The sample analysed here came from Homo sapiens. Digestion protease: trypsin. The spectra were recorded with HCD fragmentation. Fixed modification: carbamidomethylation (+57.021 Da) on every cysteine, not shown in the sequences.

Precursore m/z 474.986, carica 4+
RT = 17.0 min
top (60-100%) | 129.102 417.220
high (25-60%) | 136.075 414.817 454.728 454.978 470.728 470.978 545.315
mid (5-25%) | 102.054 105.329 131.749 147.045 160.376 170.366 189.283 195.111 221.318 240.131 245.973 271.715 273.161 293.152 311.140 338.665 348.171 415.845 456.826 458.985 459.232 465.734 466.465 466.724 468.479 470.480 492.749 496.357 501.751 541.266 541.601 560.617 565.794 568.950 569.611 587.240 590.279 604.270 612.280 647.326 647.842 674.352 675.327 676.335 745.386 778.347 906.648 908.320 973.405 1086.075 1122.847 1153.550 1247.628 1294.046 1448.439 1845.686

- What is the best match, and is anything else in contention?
  KM(ox)AEQYKEQAEKGNAR (99%)

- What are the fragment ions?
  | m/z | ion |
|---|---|
| 417.220 | y(4) |
| 545.315 | y(5) |
| 273.161 | y(5)^2 |
| 674.352 | y(6) |
| 745.386 | y(7) |
| 501.751 | y(9)^2 |
| 565.794 | y(10)^2 |
| 647.326 | y(11)^2 |
| 541.266 | y(14)^3 |
| 590.279 | y(15)^3 |
| 604.270 | b(5) |
| 612.280 | b(10)^2 |
| 492.749 | y(9)-H2O^2 |
| 587.240 | b(5)-NH3 |
| 458.985 | precursor-CH4SO^4 |
| 470.480 | precursor-H2O^4 |
| 470.728 | precursor-NH3^4 |
| 102.054 | imm. E |
| 136.075 | imm. Y |
| 459.232 | precursor-CH4SO^4 13C |
| 470.978 | precursor-NH3^4 13C |
| 541.601 | y(14)^3 13C |

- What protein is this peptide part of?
  Myosin-11 (MYH11, P35749), residues 1863 to 1878.

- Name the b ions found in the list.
  b5 and b10.

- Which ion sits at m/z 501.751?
  m/z 501.751 represents y(9)^2, namely the last 9 residues (EQAEKGNAR), charge 2+.